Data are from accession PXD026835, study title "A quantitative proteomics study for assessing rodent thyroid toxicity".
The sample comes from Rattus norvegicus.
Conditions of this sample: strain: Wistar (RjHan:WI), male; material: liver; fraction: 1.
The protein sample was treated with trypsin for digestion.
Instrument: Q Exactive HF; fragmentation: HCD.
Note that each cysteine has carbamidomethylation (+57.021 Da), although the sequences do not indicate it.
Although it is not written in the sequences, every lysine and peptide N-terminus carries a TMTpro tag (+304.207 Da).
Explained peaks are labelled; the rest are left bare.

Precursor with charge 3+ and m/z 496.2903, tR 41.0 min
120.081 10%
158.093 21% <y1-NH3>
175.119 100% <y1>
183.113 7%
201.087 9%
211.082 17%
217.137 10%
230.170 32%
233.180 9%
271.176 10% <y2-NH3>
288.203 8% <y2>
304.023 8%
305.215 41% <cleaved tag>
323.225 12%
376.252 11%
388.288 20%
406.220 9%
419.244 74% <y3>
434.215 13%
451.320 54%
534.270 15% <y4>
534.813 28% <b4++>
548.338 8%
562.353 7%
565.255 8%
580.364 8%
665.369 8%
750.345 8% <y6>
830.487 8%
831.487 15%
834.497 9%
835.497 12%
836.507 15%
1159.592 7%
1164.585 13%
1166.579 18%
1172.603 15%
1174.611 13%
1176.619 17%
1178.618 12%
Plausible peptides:
  KSEDMLR | 99%
PTMs: only the fixed ones | Intensity explained: 43% | Bonds covered: 5 of 6 | Protein: SEC14-like lipid binding 4 (Sec14l4, D3ZUU8) | Protein positions: 51-57 | Neutral mass: 1485.849 Da